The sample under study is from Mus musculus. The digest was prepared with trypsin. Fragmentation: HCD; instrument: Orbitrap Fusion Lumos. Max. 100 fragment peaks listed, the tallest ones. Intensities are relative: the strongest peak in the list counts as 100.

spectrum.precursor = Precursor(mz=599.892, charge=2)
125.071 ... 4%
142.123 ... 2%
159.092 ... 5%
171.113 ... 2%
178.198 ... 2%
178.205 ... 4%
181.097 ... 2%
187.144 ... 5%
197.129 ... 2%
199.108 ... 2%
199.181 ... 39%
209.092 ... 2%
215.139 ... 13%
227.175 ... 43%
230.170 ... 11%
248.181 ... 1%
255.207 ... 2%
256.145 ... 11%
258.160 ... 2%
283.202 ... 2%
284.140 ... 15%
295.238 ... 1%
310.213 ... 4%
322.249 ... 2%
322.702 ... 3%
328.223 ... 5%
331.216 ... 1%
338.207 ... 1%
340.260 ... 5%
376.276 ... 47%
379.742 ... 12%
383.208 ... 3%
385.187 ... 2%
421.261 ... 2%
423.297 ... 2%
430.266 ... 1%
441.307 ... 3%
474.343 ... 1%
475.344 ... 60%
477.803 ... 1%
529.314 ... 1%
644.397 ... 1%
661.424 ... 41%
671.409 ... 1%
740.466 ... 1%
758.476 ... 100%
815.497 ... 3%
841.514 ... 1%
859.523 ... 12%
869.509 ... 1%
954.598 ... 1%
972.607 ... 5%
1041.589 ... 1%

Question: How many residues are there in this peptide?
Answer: Residues: 8.

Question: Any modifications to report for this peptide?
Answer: Yes. To report: a TMT 6/10/11-plex tag on K8.

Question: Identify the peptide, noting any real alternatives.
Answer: LLLTPWVK(+229.16) (0.99)

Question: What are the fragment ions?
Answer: W immonium at 159.092 | int(TP-28) at 171.113 | int(TP-18) at 181.097 | int(LT-28) at 187.144 | int(LT-18) at 197.129 | int(TP) at 199.108 | a2 at 199.181 | int(LT) at 215.139 | b2 at 227.175 | cleaved tag at 230.170 | int(PW-28) at 256.145 | int(PW) at 284.140 | int(LLT-18) at 310.213 | b3-18 at 322.249 | int(LLT) at 328.223 | b3 at 340.260 | y1 at 376.276 | y4^2 at 379.742 | int(PWV) at 383.208 | int(TPW) at 385.187 | y5-18^2 at 421.261 | b4-18 at 423.297 | y5^2 at 430.266 | b4 at 441.307 | y2 at 475.344 | y6-18^2 at 477.803 | y3-17 at 644.397 | y3 at 661.424 | y4-18 at 740.466 | y4 at 758.476 | y5-18 at 841.514 | y5 at 859.523 | y6-18 at 954.598 | y6 at 972.607